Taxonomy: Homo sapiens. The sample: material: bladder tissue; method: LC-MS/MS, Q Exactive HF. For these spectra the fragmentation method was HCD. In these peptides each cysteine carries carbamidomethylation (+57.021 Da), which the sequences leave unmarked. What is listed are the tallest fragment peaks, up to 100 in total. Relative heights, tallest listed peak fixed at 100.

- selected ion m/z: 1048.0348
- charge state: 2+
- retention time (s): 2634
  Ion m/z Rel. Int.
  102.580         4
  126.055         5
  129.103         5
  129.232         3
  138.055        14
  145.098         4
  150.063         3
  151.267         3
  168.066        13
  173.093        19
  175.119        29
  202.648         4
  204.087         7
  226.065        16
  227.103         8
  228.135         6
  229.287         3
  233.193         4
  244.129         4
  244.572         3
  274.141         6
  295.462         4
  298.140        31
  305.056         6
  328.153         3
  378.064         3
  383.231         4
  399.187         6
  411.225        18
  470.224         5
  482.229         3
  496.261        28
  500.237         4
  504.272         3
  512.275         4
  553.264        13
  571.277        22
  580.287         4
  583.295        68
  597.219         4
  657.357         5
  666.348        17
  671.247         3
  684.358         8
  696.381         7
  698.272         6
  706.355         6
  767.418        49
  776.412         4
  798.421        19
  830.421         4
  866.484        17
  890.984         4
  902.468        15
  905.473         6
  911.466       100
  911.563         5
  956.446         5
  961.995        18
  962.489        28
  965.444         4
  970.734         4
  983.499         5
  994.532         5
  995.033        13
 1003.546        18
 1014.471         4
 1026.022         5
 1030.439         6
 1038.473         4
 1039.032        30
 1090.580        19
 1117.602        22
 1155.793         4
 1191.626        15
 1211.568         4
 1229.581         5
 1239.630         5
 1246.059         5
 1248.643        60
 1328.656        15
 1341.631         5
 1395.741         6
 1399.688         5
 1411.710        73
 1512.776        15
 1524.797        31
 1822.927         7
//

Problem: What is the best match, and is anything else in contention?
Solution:
1) TATPEAIYGTSHVAISPSHR 0.99

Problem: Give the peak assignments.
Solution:
175.119  y_1
496.261  y_4
583.295  y_5
696.381  y_6
767.418  y_7
866.484  y_8
1003.546  y_9
1090.580  y_10
1191.626  y_11
1248.643  y_12
1411.710  y_13
706.355  y_13^2
1524.797  y_14
798.421  y_15^2
911.466  y_17^2
961.995  y_18^2
173.093  b_2
274.141  b_3
500.237  b_5
571.277  b_6
684.358  b_7
1229.581  b_12
1328.656  b_13
1399.688  b_14
1512.776  b_15
902.468  y_17-H2O^2
482.229  b_5-H2O
553.264  b_6-H2O
666.348  b_7-H2O
1211.568  b_12-H2O
145.098  a_2
1039.032  prec-H2O^2
227.103  internal PE
298.140  internal PEA
328.153  internal TPE
399.187  internal ATPE
411.225  internal PEAI
962.489  y_18^2 isotope

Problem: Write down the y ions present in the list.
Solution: y1, y4, y5, y6, y7, y8, y9, y10, y11, y12, y13, y14, y15, y17 and y18.

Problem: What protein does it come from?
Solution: Leucine--tRNA ligase, mitochondrial (LARS2, Q15031), residues 300 to 319.